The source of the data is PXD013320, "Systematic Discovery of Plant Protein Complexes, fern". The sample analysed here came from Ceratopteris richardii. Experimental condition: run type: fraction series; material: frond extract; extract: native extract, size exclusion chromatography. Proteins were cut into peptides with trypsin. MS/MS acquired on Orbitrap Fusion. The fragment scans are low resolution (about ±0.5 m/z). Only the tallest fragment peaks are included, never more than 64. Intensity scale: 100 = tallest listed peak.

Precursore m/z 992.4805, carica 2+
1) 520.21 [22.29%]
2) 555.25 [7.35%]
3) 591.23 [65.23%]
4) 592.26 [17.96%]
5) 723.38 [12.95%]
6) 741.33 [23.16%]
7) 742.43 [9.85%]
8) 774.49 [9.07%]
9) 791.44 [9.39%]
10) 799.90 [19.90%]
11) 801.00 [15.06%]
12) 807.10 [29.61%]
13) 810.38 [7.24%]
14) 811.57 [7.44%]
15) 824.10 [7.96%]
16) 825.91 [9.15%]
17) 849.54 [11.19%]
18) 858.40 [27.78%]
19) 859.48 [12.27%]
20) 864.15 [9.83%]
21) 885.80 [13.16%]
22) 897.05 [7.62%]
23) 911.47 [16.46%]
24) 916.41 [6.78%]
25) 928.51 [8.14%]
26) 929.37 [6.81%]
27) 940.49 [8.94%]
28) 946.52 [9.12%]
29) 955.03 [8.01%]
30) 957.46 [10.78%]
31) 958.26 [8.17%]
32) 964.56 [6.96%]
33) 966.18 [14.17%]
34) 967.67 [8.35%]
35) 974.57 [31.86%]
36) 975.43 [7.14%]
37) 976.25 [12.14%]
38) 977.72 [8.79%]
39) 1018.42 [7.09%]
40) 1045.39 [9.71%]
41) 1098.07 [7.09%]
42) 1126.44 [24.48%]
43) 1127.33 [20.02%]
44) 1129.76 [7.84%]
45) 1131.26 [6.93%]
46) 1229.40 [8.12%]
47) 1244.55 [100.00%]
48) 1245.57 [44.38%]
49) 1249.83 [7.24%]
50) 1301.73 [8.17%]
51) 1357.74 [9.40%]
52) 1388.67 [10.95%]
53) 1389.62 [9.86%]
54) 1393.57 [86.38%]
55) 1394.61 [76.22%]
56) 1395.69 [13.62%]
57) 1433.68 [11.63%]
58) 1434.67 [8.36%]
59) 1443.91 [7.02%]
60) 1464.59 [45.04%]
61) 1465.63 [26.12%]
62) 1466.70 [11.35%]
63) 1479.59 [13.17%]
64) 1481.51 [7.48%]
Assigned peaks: [(520.21, "y5"), (591.23, "y6"), (858.40, "y9"), (1479.59, "y15"), (940.49, "b8"), (1126.44, "b10"), (1393.57, "b13"), (1464.59, "b14"), (592.26, "y6 iso1"), (859.48, "y9 iso1"), (1127.33, "b10 iso1"), (1394.61, "b13 iso1"), (1465.63, "b14 iso1")]
Peptide call: VFEEPPLQDAPAVAPESST - probable
Elemental formula: C88H134N20O32
Monoisotopic mass: 1982.9473 Da
Share of listed intensity explained: 40%
Backbone bonds with an ion: 5 of 18
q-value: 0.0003
Source protein: Uncharacterized protein (KP509_35G044500, A0A8T2QGD8)
Protein's organism: Ceratopteris richardii
Stretches of unproven order: V1-E4, P5-Q8, D9-A10, P11-V13, P15-T19